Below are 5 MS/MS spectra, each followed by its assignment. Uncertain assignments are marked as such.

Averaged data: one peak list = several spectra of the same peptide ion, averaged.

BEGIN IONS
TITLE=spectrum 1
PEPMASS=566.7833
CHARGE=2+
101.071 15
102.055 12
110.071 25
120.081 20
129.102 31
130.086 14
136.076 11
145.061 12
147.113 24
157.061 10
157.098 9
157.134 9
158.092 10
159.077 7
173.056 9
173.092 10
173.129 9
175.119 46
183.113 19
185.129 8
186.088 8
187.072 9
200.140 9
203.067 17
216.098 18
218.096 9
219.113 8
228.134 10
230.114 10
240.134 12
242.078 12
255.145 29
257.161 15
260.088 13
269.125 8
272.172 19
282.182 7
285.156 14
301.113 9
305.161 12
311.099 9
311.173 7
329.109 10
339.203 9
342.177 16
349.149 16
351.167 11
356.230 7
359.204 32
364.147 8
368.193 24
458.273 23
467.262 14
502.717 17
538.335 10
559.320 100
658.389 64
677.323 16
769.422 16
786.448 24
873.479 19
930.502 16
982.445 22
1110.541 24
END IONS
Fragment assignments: 175.119 y1 | 272.172 y2 | 359.204 y3 | 458.273 y4 | 559.320 y5 | 658.389 y6 | 786.448 y7 | 873.479 y8 | 930.502 y9 | 203.067 b2 | 260.088 b3 | 158.092 y1-NH3 | 255.145 y2-NH3 | 342.177 y3-NH3 | 769.422 y7-NH3 | 242.078 b3-H2O | 329.109 b4-H2O | 145.061 GS internal | 173.056 N[+0.9840]G internal | 200.140 QV-CO internal | 216.098 SQ internal | 228.134 QV internal | 101.071 imm. Q
Peptide: SN[+0.9840]GSQVTVSPR (0.99)
Modified residues: deamidation on N2; Bond coverage: 9 of 10

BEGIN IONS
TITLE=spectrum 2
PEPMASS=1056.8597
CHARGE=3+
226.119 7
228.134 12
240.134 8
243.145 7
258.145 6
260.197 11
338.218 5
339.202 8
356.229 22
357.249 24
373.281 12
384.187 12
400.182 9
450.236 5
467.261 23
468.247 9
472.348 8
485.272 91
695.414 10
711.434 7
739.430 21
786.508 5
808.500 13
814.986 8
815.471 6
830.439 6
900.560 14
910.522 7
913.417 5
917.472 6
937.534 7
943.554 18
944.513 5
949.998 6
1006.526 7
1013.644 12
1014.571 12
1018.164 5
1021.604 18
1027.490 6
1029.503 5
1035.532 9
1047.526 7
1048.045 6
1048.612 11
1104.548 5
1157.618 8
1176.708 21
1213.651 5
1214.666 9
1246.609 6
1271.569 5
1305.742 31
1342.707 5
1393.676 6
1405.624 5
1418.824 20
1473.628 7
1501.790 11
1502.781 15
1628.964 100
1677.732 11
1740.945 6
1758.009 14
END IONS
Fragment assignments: 384.187 y3 | 1271.569 y10 | 1473.628 y12 | 1677.732 y14 | 739.430 b6 | 1021.604 b9 | 711.434 a6 | 1035.532 p-CH4SO³⁺
Peptide: RPLLC[+57.0215]VPGKPM[+15.9949]LLGFSDSSYQQFFHEV (0.60)

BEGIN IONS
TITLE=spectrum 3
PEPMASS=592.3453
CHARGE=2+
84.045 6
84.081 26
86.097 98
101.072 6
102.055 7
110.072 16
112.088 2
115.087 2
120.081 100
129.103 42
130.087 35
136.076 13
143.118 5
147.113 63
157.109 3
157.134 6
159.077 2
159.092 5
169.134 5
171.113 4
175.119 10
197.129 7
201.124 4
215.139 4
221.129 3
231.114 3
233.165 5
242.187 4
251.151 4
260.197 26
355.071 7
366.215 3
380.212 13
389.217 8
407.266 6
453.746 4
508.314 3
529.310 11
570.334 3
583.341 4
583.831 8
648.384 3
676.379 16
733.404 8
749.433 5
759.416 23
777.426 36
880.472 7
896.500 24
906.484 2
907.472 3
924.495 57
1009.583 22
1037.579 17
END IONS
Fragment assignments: 147.113 y1 | 260.197 y2 | 407.266 y3 | 508.314 y4 | 529.310 b5 | 676.379 b6 | 777.426 b7 | 389.217 b7²⁺ | 924.495 b8 | 1037.579 b9 | 129.103 y1-H2O | 130.087 y1-NH3 | 242.187 y2-H2O | 759.416 b7-H2O | 380.212 b7-H2O²⁺ | 906.484 b8-H2O | 907.472 b8-NH3 | 453.746 b8-H2O²⁺ | 648.384 a6 | 749.433 a7 | 896.500 a8 | 1009.583 a9 | 583.341 p-H2O²⁺ | 583.831 p-NH3²⁺ | 201.124 VT internal | 84.081 imm. K-NH3 | 86.097 imm. L/I | 112.088 imm. R-NH3 | 120.081 imm. F
Peptide: RVTTAFTFIK (0.99)
Modified residues: none; Bond coverage: 5 of 9

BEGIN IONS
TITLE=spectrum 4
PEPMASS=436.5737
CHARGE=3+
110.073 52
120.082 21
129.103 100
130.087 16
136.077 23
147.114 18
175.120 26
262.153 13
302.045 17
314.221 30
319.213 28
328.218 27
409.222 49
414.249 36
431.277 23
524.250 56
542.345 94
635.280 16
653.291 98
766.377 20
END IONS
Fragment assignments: 175.120 y1 | 262.153 y2 | 409.222 y3 | 524.250 y4 | 653.291 y5 | 766.377 y6 | 414.249 b4 | 542.345 b5 | 328.218 b6²⁺ | 635.280 y5-H2O | 319.213 b6-H2O²⁺ | 120.082 imm. F
Peptide: RLSGKIEDFSR (0.99)
Modified residues: none; Bond coverage: 7 of 10

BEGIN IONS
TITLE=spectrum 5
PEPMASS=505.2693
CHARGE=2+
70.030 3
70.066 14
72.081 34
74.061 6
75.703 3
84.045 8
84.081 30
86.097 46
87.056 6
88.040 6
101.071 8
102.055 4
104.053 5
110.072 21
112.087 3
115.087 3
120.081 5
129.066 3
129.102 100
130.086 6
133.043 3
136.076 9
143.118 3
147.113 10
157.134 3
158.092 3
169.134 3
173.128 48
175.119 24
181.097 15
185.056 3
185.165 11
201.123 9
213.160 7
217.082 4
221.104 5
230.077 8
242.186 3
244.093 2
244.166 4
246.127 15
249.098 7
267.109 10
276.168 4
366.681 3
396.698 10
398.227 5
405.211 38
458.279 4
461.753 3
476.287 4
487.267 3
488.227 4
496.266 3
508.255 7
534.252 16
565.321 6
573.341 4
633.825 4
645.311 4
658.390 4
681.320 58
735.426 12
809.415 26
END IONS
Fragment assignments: 175.119 y1 | 405.211 y3 | 534.252 y4 | 681.320 y5 | 809.415 y6 | 461.753 y7²⁺ | 201.123 b2 | 476.287 b4 | 158.092 y1-NH3 | 396.698 y6-NH3²⁺ | 458.279 b4-H2O | 173.128 a2 | 496.266 p-H2O²⁺ | 242.186 LK internal | 276.168 KF internal | 74.061 imm. T | 84.045 imm. E-H2O | 84.081 imm. K-NH3 | 86.097 imm. L/I | 102.055 imm. E | 112.087 imm. R-NH3 | 120.081 imm. F
Peptide: SLKFETER (0.99)
Modified residues: none; Bond coverage: 6 of 7

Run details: The sample derives from Escherichia coli. The method of fragmentation was HCD.